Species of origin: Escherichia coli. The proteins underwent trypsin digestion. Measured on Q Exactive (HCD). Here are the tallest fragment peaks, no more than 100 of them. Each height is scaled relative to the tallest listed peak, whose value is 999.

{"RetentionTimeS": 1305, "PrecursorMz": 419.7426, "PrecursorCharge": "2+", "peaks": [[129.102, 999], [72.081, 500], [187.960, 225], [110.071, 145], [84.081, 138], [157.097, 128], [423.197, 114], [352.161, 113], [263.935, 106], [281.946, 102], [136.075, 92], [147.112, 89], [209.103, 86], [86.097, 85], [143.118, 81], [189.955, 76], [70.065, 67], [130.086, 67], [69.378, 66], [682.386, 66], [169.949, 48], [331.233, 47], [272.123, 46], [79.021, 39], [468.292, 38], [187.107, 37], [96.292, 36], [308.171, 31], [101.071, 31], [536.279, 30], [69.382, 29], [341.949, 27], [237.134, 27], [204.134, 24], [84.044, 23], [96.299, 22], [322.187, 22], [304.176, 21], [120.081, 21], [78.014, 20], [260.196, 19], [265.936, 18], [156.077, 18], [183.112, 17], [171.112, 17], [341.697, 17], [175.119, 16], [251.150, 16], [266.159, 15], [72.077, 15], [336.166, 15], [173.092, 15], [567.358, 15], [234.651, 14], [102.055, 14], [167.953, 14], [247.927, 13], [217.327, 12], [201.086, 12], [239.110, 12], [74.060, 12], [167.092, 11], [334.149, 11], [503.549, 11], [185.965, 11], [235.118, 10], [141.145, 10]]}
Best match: GVDVHALK
How sure: 0.99
Modified residues: none
Calculated mass: 837.4709 Da
Error: -0.2 ppm
Intensity explained: 65%
Protein's organism: Escherichia coli
Neutral mass: 837.471 Da
Order taken from the database: G1-V2
Peak identities: 72.08 is Imm-V, 84.08 is Imm-K-NH3, 86.10 is Imm-L/I, 110.07 is Imm-H, 129.10 is a2, 130.09 is y1-NH3, 147.11 is y1, 157.10 is b2, 209.10 is int HA, 234.65 is y4 2+, 237.13 is int VH, 260.20 is y2, 272.12 is b3, 308.17 is int VHA, 322.19 is int HAL, 331.23 is y3, 341.70 is y6 2+, 352.16 is int DVH, 423.20 is int DVHA, 468.29 is y4, 567.36 is y5, 682.39 is y6